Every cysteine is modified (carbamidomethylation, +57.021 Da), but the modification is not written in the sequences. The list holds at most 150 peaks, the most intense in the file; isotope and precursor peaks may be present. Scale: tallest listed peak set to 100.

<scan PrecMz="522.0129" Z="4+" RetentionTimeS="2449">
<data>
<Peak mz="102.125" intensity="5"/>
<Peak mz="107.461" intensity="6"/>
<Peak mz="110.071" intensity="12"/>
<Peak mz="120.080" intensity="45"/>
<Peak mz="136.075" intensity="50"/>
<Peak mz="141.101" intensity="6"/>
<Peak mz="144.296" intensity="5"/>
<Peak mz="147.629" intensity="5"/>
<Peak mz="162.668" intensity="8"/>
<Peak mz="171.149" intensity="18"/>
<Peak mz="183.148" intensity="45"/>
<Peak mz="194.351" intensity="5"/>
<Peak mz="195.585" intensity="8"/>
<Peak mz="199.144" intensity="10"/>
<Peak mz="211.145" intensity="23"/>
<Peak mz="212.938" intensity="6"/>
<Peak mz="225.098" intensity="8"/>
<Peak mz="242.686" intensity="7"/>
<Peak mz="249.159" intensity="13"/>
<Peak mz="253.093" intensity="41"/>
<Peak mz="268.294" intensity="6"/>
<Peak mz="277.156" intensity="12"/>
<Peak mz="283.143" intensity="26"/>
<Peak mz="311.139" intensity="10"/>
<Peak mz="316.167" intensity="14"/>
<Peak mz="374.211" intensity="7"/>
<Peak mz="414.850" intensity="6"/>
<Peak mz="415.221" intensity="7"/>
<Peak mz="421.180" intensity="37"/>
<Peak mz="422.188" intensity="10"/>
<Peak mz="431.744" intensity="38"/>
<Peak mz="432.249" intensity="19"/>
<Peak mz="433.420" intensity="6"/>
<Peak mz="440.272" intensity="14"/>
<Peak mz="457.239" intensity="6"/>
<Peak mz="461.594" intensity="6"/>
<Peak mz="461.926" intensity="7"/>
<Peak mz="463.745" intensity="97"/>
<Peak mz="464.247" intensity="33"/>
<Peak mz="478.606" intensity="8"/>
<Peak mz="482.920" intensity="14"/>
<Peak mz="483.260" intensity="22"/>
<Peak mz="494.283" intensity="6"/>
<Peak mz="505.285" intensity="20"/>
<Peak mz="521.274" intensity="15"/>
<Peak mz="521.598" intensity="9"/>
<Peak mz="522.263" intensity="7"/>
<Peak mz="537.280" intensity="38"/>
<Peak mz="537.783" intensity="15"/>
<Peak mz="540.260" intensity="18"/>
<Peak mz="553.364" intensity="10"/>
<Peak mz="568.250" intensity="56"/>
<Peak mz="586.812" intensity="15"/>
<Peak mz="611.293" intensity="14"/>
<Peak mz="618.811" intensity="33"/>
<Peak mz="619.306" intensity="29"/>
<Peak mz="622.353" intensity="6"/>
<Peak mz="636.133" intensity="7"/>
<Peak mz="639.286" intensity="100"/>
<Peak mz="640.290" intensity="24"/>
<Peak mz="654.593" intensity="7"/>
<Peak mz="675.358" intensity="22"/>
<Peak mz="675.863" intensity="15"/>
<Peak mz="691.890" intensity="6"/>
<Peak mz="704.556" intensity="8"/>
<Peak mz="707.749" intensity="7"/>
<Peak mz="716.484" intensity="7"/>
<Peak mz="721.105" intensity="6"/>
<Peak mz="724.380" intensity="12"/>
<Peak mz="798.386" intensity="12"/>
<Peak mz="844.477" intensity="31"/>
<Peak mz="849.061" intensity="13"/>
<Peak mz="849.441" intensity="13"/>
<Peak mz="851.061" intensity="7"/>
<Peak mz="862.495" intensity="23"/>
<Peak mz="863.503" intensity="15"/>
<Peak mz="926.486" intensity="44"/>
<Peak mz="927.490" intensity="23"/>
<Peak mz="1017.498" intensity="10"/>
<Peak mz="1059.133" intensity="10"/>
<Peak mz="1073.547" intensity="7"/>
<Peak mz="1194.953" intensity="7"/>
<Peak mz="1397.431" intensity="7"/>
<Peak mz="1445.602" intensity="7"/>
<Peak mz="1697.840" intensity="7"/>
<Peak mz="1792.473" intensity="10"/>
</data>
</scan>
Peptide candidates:
1) DHPAFAPLYFPM[+15.9949]ELHRK (confident, 99%)
Modified residues: oxidation on M12 | Formula: C98H141N25O24S | Theoretical neutral mass: 2084.0302 Da | Protein match: Heme oxygenase 2 (HMOX2, P30519) | Location: 90-106 | Measured neutral mass: 2084.022 Da | Order not shown by the fragments: D1-H2, P3-A4, M12-L14, H15-K17
What each peak is:
110.071	immonium H
120.080	immonium F
136.075	immonium Y
183.148	internal PL-CO
211.145	internal PL
225.098	a2
249.159	internal LY-CO
253.093	b2
277.156	internal LY
311.139	b6-H2O^2+
316.167	internal PAF
415.221	y6^2+
421.180	b4
422.188	b4 isotope
431.744	y7-CH4SO^2+
432.249	y7-CH4SO^2+ isotope
440.272	y3
463.745	y7^2+
464.247	y7^2+ isotope
482.920	y11^3+
505.285	y8-CH4SO^2+
521.274	internal PLYF
537.280	y8^2+
537.783	y8^2+ isotope
568.250	b5
586.812	y9-CH4SO^2+
611.293	a6
618.811	y9^2+
639.286	b6
640.290	b6 isotope
675.358	y10^2+
675.863	y10^2+ isotope
926.486	y7
927.490	y7 isotope
1073.547	y8

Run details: Sample origin: Homo sapiens. Proteins were subjected to digestion with trypsin. Fragment ions were generated by HCD.